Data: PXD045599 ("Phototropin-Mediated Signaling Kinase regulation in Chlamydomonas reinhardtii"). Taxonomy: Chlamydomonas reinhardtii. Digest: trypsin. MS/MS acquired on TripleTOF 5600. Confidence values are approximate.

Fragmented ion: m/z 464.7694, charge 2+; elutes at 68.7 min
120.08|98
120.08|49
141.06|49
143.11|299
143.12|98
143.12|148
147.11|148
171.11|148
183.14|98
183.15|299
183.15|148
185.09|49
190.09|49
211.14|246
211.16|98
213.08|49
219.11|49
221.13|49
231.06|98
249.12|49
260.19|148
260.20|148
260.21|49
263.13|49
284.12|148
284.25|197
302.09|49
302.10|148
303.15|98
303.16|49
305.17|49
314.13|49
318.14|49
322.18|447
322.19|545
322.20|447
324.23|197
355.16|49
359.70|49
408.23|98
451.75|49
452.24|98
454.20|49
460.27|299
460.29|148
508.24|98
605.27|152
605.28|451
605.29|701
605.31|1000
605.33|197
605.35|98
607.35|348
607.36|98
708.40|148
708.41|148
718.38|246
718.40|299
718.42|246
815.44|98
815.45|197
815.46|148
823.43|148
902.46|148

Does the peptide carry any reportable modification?
Negative.

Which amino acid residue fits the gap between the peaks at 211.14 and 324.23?
Gap: 113.09 | Match: leucine or isoleucine (L/I) | Residue mass: 113.08

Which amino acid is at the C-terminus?
Arginine (R).

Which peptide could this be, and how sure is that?
LPLPADFR - probable

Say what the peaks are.
* 120.08 = immonium F
* 183.15 = a2
* 211.14 = b2
* 303.16 = y5++
* 322.19 = y2
* 324.23 = b3
* 359.70 = y6++
* 408.23 = y7++
* 508.24 = y4
* 605.31 = y5
* 607.35 = b6
* 718.38 = y6
* 815.44 = y7

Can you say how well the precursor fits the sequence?
Against the calculated m/z of 464.7662, the error is +6.9 ppm.

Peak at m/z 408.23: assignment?
m/z 408.23 is y7++: the last 7 residues (PLPADFR), charge 2+.